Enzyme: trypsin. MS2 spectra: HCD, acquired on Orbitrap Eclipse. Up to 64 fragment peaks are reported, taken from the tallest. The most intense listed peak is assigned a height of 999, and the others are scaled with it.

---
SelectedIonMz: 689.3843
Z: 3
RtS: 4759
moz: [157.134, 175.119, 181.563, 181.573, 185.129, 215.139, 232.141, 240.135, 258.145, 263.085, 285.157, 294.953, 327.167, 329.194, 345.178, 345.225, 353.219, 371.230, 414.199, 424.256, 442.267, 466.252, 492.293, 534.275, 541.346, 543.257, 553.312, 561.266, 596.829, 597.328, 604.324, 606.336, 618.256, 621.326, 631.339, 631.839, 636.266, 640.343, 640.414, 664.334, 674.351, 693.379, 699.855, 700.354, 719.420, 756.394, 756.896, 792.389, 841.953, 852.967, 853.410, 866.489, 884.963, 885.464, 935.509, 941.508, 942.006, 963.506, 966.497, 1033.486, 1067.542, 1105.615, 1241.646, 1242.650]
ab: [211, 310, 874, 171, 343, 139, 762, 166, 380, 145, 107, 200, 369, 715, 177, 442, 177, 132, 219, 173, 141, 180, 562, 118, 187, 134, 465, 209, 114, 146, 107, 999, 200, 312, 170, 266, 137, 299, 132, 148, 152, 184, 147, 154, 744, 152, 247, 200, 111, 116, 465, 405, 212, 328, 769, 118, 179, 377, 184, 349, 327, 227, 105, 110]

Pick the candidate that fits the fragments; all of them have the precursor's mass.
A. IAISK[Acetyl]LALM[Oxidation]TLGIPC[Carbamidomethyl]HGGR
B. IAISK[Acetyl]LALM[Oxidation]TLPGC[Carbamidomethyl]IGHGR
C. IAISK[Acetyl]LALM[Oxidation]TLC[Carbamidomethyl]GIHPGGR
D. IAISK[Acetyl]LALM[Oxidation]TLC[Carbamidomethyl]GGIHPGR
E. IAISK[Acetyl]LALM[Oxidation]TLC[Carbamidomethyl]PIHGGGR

D, IAISK[Acetyl]LALM[Oxidation]TLC[Carbamidomethyl]GGIHPGR.

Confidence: 0.99
Interpreted peaks:
y1	175.119
y2	232.141
y3	329.194
y4	466.252
y7	693.379
y8	853.410
y9	966.497
y10	1067.542
y10^2+	534.275
y12^2+	664.334
y13^2+	699.855
y14^2+	756.394
y16^2+	884.963
y17^2+	941.508
b2	185.129
y16-CH4SO^2+	852.967
a2	157.134
internal ISK[Acetyl]-H2O	353.219
internal ISK[Acetyl]	371.230
internal AISK[Acetyl]	442.267
y13^2+ M+1	700.354
y14^2+ M+1	756.896
y16^2+ M+1	885.464
y17^2+ M+1	942.006